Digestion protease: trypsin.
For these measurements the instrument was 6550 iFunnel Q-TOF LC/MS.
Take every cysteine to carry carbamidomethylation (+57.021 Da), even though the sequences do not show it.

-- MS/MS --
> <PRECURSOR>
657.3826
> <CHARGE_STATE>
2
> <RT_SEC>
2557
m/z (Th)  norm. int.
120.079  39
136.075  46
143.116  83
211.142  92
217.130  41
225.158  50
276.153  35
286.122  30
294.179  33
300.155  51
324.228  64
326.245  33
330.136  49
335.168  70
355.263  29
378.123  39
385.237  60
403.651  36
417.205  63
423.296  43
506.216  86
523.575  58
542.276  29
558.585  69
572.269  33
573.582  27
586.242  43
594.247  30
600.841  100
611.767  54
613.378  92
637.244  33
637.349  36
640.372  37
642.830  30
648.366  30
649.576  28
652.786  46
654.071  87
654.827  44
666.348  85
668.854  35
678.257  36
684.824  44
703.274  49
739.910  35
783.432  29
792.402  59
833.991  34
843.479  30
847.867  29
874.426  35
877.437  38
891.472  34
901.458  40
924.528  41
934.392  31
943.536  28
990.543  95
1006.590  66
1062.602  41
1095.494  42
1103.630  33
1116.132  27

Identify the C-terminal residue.
Lysine [K].

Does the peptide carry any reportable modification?
The answer is no.

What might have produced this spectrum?
LPLVVNTWPFK
Probability correct: 99%

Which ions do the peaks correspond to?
[(294.179, "y2"), (792.402, "y6"), (891.472, "y7"), (990.543, "y8"), (1103.630, "y9"), (600.841, "y10^2+"), (211.142, "b2"), (324.228, "b3"), (423.296, "b4"), (120.079, "immonium F")]